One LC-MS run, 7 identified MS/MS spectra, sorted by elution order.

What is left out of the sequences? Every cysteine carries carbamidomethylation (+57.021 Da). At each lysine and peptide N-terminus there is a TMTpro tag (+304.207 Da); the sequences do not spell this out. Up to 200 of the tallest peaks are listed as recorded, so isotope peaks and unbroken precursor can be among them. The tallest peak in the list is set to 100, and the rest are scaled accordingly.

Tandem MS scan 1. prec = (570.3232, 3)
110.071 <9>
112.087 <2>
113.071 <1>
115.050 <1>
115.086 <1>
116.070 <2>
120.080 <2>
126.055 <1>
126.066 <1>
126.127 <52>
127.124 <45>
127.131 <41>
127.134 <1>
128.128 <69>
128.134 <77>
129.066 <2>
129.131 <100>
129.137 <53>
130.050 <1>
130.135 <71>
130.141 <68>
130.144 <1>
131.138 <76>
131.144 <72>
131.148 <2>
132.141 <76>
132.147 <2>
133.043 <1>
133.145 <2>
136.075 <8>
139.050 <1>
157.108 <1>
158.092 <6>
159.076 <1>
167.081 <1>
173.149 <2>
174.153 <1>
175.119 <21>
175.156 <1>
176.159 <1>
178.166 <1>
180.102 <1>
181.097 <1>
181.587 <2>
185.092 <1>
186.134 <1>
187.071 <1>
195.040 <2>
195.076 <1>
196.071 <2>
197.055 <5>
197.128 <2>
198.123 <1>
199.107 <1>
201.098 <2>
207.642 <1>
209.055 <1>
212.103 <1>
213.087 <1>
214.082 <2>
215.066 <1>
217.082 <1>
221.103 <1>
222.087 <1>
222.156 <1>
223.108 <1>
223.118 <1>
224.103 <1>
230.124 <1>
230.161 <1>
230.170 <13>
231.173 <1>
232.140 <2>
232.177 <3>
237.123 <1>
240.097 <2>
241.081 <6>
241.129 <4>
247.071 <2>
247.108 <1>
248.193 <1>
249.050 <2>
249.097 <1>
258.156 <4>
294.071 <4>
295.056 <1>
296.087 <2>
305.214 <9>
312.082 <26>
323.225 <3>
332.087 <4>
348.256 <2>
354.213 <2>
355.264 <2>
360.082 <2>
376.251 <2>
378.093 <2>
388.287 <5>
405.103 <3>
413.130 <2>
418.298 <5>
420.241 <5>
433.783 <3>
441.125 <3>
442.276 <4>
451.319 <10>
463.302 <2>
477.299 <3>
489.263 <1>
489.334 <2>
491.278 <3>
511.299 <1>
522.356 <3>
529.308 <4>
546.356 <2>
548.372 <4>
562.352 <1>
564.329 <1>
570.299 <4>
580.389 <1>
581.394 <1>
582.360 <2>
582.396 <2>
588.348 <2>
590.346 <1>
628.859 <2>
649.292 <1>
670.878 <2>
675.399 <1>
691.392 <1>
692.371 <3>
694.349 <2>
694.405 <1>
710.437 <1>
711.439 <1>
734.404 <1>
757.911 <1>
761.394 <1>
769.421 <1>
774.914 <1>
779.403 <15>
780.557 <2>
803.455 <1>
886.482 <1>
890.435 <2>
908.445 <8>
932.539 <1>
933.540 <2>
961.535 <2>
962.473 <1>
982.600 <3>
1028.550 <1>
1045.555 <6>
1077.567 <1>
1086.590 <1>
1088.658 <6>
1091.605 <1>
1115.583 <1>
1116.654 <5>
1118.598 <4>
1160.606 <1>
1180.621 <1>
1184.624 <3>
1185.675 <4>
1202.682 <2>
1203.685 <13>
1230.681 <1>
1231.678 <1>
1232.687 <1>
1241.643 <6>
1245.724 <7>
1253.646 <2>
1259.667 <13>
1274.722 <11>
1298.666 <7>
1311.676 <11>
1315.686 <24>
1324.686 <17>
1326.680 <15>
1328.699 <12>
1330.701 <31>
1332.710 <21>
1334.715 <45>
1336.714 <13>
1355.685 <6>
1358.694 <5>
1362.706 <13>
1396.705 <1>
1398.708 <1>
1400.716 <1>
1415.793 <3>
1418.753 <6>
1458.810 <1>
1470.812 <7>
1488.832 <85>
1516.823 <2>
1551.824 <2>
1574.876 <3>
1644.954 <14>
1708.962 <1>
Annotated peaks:
imm(R-NH3) 112.09
reporter 126.13
reporter 127.12
reporter 127.13
reporter 127.13
reporter 128.13
reporter 128.13
reporter 129.13
reporter 129.14
reporter 130.14
reporter 130.14
reporter 130.14
reporter 131.14
reporter 131.14
reporter 131.15
reporter 132.14
reporter 132.15
reporter 133.15
imm(Y) 136.08
y1-H2O 157.11
y1-NH3 158.09
y1 175.12
y2-CH4SO 258.16
whole tag 305.21
b2^2 433.78
y4-CH4SO 442.28
b3^2 477.30
y5-CH4SO 529.31
b6-H2O^2 628.86
y6-CH4SO 692.37
b7^2 694.41
y7-CH4SO 779.40
y8-CH4SO 908.45
a4 1088.66
b4 1116.65
b5-H2O 1185.68
b5 1203.69
b6 1274.72
b8-H2O 1516.82
parent 1708.96
Likeliest peptide: KESYSALM[+15.9949]R (highly likely, 90%)
PTMs: oxidation on M8

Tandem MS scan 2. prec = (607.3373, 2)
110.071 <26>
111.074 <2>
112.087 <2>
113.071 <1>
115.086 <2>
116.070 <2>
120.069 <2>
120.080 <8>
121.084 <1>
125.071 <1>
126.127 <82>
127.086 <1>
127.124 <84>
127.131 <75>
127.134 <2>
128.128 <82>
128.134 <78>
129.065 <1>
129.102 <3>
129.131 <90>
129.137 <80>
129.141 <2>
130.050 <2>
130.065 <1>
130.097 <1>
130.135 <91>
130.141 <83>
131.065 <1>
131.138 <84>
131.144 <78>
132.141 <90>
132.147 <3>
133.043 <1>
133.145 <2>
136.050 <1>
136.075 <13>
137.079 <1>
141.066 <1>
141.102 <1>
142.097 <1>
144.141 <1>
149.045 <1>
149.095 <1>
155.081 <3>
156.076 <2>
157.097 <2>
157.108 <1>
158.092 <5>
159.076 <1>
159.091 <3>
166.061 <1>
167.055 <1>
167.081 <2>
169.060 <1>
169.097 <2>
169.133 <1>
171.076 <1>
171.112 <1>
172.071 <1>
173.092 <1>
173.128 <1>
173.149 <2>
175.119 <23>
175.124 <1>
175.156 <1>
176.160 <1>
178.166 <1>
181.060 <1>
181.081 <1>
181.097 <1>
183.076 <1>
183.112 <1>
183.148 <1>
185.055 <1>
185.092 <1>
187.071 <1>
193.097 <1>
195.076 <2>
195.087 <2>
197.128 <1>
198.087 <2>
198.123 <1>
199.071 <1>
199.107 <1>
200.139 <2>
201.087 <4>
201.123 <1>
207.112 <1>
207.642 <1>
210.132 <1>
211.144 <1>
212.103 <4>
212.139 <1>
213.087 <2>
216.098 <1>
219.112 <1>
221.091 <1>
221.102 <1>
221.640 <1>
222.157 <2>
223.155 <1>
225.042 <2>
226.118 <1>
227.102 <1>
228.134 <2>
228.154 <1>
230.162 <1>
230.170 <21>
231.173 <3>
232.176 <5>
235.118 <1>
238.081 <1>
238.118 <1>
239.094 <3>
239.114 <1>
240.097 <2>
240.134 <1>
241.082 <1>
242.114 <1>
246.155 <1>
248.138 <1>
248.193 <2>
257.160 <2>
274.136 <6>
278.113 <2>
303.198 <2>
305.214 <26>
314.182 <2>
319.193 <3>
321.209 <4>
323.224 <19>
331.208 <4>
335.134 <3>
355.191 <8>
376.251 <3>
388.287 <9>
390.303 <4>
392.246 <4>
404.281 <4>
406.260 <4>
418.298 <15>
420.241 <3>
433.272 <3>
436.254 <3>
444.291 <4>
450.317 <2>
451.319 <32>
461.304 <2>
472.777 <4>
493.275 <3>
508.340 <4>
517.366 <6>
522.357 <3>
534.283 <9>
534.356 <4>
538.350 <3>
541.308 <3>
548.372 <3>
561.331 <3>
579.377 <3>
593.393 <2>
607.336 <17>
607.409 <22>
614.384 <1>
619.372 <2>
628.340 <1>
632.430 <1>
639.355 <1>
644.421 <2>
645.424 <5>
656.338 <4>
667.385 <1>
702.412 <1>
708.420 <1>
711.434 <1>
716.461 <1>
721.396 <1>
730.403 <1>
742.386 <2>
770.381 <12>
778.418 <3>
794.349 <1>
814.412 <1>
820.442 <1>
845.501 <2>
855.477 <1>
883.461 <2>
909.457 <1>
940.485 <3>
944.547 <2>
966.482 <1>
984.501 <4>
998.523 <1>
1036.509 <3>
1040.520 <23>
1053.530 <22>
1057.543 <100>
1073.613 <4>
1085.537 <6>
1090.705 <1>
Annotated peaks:
imm(R-NH3) 112.09
reporter 126.13
reporter 127.12
reporter 127.13
reporter 127.13
reporter 128.13
reporter 128.13
reporter 129.13
reporter 129.14
reporter 129.14
reporter 130.14
reporter 130.14
reporter 131.14
reporter 131.14
reporter 132.14
reporter 132.15
reporter 133.15
imm(Y) 136.08
imm(Y) iso1 137.08
y1-H2O 157.11
y1-NH3 158.09
y1 175.12
y2-NH3 257.16
whole tag 305.21
y3-NH3 314.18
y3 331.21
b1 436.25
y4 444.29
b2 493.28
y5-NH3 541.31
parent^2 607.34
a3 628.34
b3 656.34
y6 721.40
a4 742.39
b4 770.38
y7 778.42
b5 883.46
b6 940.49
Likeliest peptide: MGYNIGVR (highly likely, 90%)
PTMs: only the fixed ones

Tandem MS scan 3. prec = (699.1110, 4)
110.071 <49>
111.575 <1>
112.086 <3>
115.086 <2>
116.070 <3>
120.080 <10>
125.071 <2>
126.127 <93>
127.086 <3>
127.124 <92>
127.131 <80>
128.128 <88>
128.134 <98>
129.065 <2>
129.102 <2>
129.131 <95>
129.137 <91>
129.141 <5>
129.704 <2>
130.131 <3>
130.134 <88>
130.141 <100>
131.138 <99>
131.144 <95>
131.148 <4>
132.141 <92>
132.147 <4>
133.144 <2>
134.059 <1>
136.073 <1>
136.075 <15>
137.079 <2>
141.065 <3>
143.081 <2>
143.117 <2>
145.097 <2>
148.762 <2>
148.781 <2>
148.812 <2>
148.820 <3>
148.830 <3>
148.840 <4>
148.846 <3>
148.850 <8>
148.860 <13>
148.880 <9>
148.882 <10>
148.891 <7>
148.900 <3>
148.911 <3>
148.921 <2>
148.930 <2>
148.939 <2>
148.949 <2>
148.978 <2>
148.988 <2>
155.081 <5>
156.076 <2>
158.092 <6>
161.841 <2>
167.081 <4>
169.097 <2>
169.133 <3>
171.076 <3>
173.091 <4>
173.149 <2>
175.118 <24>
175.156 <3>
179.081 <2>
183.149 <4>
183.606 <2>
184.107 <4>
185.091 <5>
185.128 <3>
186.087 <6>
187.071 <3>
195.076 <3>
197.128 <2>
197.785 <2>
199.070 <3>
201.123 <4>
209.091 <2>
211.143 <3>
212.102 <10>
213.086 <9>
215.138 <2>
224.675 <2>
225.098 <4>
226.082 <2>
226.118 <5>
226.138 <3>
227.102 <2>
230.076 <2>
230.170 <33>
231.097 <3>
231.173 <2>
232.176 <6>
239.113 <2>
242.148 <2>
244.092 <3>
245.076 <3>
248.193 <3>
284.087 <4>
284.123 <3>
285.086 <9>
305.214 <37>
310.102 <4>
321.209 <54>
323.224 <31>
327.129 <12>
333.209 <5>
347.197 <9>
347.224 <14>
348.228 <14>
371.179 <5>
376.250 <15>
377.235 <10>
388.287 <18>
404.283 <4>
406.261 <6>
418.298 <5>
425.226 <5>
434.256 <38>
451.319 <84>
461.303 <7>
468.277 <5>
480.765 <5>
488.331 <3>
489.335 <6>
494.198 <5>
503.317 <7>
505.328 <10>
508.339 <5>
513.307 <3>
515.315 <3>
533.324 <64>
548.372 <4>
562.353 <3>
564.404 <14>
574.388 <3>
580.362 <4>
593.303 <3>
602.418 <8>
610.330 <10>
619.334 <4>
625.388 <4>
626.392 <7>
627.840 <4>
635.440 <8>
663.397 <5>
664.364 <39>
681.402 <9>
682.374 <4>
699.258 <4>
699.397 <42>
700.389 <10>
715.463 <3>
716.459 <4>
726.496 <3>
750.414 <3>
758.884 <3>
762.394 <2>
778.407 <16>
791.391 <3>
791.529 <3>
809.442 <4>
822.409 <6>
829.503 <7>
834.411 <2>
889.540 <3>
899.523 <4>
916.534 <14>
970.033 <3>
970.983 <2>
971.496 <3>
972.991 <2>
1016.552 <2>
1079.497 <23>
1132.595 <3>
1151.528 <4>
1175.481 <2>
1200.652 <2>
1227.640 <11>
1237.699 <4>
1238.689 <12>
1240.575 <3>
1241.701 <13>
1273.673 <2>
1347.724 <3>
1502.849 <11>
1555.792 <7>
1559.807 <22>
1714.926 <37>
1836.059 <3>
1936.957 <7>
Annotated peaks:
imm(R-NH3) 112.09
reporter 126.13
reporter 127.12
reporter 127.13
reporter 128.13
reporter 128.13
reporter 129.13
reporter 129.14
reporter 129.14
reporter 130.13
reporter 130.13
reporter 130.14
reporter 131.14
reporter 131.14
reporter 131.15
reporter 132.14
reporter 132.15
reporter 133.14
whole tag 305.21
a1 406.26
b1 434.26
y1 451.32
a2 505.33
b2-H2O 515.32
b2 533.32
y2 564.40
PDLQR internal 610.33
y3 635.44
b3 664.36
a4 750.41
b4 778.41
y11^2 809.44
y14^2 972.99
b7 1079.50
y10 1502.85
y12 1714.93
Likeliest peptide: EVMNADDPDLQRPDEEAIK (almost certain, 99%)
PTMs: only the fixed ones

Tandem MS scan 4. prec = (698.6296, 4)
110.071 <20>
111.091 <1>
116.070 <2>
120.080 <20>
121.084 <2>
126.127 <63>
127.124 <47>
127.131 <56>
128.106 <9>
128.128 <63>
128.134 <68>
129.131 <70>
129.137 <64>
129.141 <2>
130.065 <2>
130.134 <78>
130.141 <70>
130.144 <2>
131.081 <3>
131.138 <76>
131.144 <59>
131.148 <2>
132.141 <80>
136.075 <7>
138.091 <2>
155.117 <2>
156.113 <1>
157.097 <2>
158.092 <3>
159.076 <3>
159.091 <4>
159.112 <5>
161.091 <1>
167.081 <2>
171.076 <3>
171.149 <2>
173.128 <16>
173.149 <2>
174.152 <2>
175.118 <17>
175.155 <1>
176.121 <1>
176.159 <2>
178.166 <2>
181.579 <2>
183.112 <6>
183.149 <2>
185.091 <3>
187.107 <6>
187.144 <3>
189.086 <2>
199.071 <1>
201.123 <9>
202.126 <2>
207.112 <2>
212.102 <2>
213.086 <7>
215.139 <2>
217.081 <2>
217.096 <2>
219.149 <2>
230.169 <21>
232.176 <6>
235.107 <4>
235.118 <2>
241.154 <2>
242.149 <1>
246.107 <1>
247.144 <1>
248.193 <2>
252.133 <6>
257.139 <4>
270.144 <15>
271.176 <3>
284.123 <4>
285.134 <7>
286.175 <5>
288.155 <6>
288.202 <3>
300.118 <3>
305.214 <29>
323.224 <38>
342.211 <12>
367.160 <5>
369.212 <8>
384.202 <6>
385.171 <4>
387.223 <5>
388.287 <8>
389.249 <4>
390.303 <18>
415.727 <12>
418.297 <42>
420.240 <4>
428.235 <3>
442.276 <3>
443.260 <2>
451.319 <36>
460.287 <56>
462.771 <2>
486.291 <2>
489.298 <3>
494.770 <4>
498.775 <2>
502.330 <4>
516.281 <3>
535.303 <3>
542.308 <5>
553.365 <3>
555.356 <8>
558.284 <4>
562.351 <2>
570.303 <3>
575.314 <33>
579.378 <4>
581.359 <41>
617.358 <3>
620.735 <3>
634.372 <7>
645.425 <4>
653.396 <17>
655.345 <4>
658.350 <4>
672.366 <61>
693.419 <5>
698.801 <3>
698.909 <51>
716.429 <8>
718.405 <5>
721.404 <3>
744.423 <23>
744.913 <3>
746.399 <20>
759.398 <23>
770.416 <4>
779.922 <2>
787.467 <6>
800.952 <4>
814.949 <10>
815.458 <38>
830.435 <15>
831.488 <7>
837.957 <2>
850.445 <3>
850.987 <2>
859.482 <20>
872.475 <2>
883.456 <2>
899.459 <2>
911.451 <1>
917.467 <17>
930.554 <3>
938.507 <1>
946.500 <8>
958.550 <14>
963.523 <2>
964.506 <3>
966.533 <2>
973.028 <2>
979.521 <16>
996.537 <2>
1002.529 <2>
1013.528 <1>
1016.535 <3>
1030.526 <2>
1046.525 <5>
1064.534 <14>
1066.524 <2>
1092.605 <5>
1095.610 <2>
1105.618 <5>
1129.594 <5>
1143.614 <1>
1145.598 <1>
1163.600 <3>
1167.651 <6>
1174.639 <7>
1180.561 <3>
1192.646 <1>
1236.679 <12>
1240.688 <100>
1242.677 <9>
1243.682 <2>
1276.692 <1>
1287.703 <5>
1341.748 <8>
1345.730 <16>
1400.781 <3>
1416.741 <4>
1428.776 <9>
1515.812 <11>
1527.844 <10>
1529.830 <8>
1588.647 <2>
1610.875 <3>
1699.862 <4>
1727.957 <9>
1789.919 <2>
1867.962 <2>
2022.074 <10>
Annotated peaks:
imm(H) 110.07
imm(F) 120.08
imm(F) iso1 121.08
reporter 126.13
reporter 127.12
reporter 127.13
reporter 128.13
reporter 128.13
reporter 129.13
reporter 129.14
reporter 129.14
reporter 130.13
reporter 130.14
reporter 130.14
reporter 131.14
reporter 131.14
reporter 131.15
reporter 132.14
y1-NH3 158.09
y1 175.12
y1 iso1 176.12
SAS internal 246.11
TSV-H2O internal 270.14
y2-NH3 271.18
PDA internal 284.12
SVV internal 286.18
TSV internal 288.16
y2 288.20
SPD internal 300.12
whole tag 305.21
VFH internal 384.20
PDAT internal 385.17
TSVV internal 387.22
y3 389.25
y4-H2O 442.28
y4-NH3 443.26
y4 460.29
y5-NH3 558.28
y5 575.31
y6-NH3 655.35
y6 672.37
y7 759.40
b12^2 814.95
y8 830.44
y9-H2O 899.46
y9 917.47
b15-NH3^2 973.03
y10-H2O 1046.53
y10 1064.53
y11-H2O 1145.60
y11 1163.60
b9-H2O 1240.69
y12 1276.69
b11 1515.81
b12-H2O 1610.88
y16-H2O 1699.86
b13 1727.96
Likeliest peptide: VTSVVFHPSQELVFSASPDATIR (almost certain, 99%)
PTMs: only the fixed ones

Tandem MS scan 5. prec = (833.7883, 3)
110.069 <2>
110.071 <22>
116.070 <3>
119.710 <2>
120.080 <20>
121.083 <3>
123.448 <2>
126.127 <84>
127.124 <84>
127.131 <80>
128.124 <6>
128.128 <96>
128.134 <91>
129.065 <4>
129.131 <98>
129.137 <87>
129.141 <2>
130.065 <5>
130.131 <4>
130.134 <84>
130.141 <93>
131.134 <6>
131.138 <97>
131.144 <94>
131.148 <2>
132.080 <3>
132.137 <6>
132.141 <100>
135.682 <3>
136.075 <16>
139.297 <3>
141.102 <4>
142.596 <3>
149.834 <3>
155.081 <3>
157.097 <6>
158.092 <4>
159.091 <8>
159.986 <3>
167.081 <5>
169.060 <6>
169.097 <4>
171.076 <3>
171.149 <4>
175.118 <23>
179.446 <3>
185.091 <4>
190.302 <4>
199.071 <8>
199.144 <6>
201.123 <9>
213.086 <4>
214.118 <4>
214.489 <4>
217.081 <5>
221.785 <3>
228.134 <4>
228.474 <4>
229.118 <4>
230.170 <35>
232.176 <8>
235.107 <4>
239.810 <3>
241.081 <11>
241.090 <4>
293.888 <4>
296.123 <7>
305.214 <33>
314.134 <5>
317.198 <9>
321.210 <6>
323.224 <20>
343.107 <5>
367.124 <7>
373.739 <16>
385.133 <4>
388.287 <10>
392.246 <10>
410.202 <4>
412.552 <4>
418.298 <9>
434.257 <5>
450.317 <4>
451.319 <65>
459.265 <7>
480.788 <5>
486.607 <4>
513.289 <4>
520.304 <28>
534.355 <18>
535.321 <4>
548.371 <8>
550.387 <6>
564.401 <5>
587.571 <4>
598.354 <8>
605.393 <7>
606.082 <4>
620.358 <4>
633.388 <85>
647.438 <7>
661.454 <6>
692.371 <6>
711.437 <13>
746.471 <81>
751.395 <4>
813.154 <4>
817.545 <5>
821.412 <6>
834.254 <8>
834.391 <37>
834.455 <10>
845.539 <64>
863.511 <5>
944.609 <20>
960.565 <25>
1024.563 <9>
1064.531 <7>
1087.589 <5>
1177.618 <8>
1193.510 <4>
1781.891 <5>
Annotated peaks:
reporter 126.13
reporter 127.12
reporter 127.13
reporter 128.12
reporter 128.13
reporter 128.13
reporter 129.13
reporter 129.14
reporter 129.14
reporter 130.13
reporter 130.13
reporter 130.14
reporter 131.13
reporter 131.14
reporter 131.14
reporter 131.15
reporter 132.14
reporter 132.14
SEP-H2O internal 296.12
whole tag 305.21
SEP internal 314.13
b1 392.25
y1 451.32
b2 520.30
y2-CH4SO 534.36
y2 598.35
a3 605.39
b3 633.39
y3-CH4SO 647.44
y3 711.44
b4 746.47
a5 817.55
b5 845.54
y5-CH4SO 863.51
b6 944.61
y6-CH4SO 960.57
y6 1024.56
Likeliest peptide: SQLIVVEEGSEPSELM[+15.9949]K (almost certain, 99%)
PTMs: oxidation on M16

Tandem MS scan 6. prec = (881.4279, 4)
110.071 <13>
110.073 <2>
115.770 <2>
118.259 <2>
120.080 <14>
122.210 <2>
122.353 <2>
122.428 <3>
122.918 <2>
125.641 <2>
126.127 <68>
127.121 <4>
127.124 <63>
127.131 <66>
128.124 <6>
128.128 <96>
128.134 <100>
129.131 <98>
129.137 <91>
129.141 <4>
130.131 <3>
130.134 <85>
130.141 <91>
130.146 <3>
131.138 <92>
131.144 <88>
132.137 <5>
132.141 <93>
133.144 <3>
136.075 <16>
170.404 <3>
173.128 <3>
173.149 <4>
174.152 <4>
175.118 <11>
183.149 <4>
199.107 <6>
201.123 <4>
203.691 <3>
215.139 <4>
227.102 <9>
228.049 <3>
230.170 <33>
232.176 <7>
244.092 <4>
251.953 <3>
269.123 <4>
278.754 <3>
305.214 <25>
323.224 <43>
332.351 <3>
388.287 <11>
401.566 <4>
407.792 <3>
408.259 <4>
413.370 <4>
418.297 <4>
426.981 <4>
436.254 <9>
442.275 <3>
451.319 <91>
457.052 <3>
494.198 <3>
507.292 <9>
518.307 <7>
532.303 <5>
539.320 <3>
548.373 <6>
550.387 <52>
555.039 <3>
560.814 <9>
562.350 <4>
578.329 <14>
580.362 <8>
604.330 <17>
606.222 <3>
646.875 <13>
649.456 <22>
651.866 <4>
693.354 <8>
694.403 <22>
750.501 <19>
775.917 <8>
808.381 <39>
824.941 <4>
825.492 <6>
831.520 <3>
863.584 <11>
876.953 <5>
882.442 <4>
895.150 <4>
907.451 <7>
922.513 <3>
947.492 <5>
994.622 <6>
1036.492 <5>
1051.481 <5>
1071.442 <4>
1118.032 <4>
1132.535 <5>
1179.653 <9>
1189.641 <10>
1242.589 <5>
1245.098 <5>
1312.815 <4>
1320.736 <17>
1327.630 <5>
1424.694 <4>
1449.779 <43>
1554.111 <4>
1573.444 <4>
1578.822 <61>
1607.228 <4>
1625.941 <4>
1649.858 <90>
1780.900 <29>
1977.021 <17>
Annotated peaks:
imm(F) 120.08
reporter 126.13
reporter 127.12
reporter 127.12
reporter 127.13
reporter 128.12
reporter 128.13
reporter 128.13
reporter 129.13
reporter 129.14
reporter 129.14
reporter 130.13
reporter 130.13
reporter 130.14
reporter 130.15
reporter 131.14
reporter 131.14
reporter 132.14
reporter 132.14
reporter 133.14
imm(Y) 136.08
whole tag 305.21
a1 408.26
b1 436.25
y1 451.32
b2 507.29
y2-H2O 562.35
b3 578.33
y2 580.36
b4 693.35
y3 694.40
b5 808.38
b6 907.45
y5 922.51
b7 1036.49
Likeliest peptide: MAADDVEEYM[+15.9949]IERPEPEFQDLNEK (almost certain, 99%)
PTMs: oxidation on M10

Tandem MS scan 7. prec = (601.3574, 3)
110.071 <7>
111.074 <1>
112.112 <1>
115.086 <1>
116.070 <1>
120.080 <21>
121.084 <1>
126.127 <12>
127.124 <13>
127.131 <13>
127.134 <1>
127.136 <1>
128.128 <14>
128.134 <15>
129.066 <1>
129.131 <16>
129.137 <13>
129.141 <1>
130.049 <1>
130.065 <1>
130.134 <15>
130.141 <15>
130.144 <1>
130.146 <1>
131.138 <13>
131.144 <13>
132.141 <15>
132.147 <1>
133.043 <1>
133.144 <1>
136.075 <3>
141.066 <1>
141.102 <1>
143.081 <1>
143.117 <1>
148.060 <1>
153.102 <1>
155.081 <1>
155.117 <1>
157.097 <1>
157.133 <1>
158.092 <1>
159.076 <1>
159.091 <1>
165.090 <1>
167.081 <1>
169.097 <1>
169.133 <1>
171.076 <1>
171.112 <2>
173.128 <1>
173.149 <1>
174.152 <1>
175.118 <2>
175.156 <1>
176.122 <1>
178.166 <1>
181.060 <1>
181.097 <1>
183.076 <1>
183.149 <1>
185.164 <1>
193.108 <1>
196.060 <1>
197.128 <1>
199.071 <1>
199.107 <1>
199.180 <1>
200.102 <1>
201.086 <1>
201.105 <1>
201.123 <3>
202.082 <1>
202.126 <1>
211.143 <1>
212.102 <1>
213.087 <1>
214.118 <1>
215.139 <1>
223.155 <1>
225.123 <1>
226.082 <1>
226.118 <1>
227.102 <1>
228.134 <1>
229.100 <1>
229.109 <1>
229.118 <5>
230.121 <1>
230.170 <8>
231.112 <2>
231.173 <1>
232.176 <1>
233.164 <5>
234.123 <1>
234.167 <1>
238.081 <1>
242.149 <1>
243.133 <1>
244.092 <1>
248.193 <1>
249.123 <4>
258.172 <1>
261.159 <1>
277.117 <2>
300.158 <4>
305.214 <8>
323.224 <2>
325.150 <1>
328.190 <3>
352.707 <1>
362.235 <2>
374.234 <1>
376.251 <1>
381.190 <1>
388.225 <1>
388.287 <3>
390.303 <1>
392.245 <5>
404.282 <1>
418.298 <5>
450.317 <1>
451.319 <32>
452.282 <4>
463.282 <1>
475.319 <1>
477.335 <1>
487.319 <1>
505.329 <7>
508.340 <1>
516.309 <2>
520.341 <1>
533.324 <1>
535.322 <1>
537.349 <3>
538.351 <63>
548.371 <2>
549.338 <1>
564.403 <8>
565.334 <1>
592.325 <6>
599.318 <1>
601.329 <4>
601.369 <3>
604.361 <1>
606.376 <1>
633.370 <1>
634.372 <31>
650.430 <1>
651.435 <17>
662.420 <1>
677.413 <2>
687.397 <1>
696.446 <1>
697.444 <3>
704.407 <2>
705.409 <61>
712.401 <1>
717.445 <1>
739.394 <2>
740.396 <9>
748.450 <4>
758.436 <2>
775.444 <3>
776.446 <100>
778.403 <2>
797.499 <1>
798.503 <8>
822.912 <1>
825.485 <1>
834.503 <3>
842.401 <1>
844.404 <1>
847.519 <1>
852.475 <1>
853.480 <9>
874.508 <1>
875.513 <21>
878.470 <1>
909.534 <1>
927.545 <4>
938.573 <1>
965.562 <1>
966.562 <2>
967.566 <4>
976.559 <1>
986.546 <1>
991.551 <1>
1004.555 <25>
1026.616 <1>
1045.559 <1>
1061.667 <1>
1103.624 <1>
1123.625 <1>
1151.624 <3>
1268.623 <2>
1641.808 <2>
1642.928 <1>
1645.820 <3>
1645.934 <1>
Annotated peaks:
AA-CO internal 115.09
imm(F) 120.08
imm(F) iso1 121.08
reporter 126.13
reporter 127.12
reporter 127.13
reporter 127.13
reporter 127.14
reporter 128.13
reporter 128.13
reporter 129.13
reporter 129.14
reporter 129.14
reporter 130.13
reporter 130.14
reporter 130.14
reporter 130.15
reporter 131.14
reporter 131.14
reporter 132.14
reporter 132.15
reporter 133.14
AA internal 143.08
AV-CO internal 143.12
AV internal 171.11
IS-CO internal 173.13
EA-H2O internal 183.08
EA internal 201.09
IS internal 201.12
IS internal iso1 202.13
IE-CO internal 215.14
IE-H2O internal 225.12
VE internal 229.12
VE internal iso1 230.12
FI-CO internal 233.16
FI-CO internal iso1 234.17
AAV internal 242.15
IE internal 243.13
EF-CO internal 249.12
FI internal 261.16
EF internal 277.12
whole tag 305.21
b1 392.25
y1 451.32
a2 477.34
b2-H2O 487.32
b2 505.33
y2-H2O 520.34
y2 538.35
a3 606.38
b3 634.37
y3 651.44
a4 677.41
b4-H2O 687.40
b4 705.41
a5 748.45
b5-H2O 758.44
b5 776.45
y4 798.50
a6 847.52
b6 875.51
y5-H2O 909.53
y5 927.55
a7 976.56
b7-H2O 986.55
b7 1004.56
y6 1026.62
a8 1123.63
b8 1151.62
Likeliest peptide: SIEAAVEFISK (almost certain, 99%)
PTMs: only the fixed ones

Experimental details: This sample is of Mus musculus origin. Sample conditions: material: chondrocytes; extract: total protein (unenriched); fraction: 10. The enzyme used for digestion was trypsin. These spectra were measured on Orbitrap Fusion Lumos.